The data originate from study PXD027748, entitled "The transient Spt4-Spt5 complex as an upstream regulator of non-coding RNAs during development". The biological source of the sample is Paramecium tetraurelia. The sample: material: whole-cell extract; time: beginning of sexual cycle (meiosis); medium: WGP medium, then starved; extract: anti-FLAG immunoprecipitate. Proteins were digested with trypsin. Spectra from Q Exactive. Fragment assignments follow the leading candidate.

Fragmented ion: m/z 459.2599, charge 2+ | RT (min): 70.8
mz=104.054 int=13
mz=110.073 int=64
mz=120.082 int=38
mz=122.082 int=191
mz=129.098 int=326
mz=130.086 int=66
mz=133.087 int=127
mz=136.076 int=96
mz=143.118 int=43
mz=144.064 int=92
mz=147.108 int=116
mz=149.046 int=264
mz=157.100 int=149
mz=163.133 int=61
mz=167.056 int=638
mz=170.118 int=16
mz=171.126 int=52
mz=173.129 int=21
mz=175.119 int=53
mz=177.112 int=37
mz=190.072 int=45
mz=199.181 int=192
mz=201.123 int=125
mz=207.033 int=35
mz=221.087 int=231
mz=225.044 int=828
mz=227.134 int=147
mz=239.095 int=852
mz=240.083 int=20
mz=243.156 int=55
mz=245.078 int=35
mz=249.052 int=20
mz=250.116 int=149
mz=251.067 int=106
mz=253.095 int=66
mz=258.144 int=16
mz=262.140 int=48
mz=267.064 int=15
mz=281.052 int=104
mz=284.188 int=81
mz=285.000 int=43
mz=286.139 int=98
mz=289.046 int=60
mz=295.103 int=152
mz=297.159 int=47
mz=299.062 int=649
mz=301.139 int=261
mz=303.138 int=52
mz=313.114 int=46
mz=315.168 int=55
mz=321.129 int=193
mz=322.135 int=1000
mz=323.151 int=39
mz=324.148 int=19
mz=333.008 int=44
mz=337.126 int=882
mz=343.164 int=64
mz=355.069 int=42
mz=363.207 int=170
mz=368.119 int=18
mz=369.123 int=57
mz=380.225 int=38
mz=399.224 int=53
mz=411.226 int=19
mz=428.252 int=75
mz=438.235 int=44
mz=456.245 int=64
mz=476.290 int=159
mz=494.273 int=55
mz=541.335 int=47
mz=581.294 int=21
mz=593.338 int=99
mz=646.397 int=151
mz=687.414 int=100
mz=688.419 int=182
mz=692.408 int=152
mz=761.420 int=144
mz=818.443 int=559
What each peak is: y(3) = 363.207; y(4) = 476.290; y(6) = 646.397; y(7) = 761.420; y(8) = 818.443; y(1)-17 = 130.086
What it could be: {"VGDGILLCK": "90%"}
PTMs: none; Mass error: +0.1 ppm; Bonds covered: 5 of 8; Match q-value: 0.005; Precursor neutral mass: 916.505 Da; Residues whose order the peaks leave open: G4-I5, L7-K9